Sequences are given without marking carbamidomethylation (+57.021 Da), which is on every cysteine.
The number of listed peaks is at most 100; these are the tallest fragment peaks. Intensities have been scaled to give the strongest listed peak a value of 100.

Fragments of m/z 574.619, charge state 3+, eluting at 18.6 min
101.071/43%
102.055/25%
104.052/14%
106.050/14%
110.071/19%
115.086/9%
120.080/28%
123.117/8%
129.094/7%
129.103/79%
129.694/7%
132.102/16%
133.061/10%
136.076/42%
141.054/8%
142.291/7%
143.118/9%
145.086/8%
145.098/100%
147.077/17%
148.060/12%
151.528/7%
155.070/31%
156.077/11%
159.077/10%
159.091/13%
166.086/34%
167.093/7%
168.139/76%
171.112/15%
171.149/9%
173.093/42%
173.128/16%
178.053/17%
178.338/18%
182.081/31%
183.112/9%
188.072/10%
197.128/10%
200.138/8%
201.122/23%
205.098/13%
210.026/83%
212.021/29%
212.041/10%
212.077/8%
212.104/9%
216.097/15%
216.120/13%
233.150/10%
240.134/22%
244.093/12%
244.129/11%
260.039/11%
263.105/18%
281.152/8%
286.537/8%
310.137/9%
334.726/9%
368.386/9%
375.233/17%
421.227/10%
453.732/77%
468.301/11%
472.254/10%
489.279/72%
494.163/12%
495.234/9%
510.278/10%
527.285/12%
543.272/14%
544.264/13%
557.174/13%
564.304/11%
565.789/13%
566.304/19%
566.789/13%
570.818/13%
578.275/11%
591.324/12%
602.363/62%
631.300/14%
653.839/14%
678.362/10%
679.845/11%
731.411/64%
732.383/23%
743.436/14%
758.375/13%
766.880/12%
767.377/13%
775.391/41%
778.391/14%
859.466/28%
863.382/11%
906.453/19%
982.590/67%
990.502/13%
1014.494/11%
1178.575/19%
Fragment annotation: immonium Q = 101.07, immonium E = 102.06, immonium M = 104.05, y1 = 132.10, a2 = 145.10, b2 = 173.09, y3 = 375.23, y7-H2O^2 = 421.23, y4-NH3 = 472.25, y4 = 489.28, b5 = 544.26, y5 = 602.36, b6 = 631.30, y11^2 = 653.84, y6 = 731.41, y13-NH3^2 = 766.88, y13-NH3^2 M+1 = 767.38, y13^2 = 775.39, y7 = 859.47, b8 = 863.38, y8 = 990.50, y10 = 1178.58
Interpretation: TANEKSTMQELNSRL - near certain
PTMs: none; Elemental formula: C69H120N22O27S; Theoretical neutral mass: 1720.8414 Da; Backbone bonds with an ion: 11 of 14; From protein: Keratin, type I cytoskeletal 9 (KRT9, P35527); Location: 150-164

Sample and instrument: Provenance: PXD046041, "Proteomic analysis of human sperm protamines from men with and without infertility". Organism: Homo sapiens. Sample details: material: sperm; extract: acid-extracted protamines, gel bands of protamine 1 and 2. Protein digestion was performed with chymotrypsin. The instrument in this experiment was Orbitrap Fusion Lumos.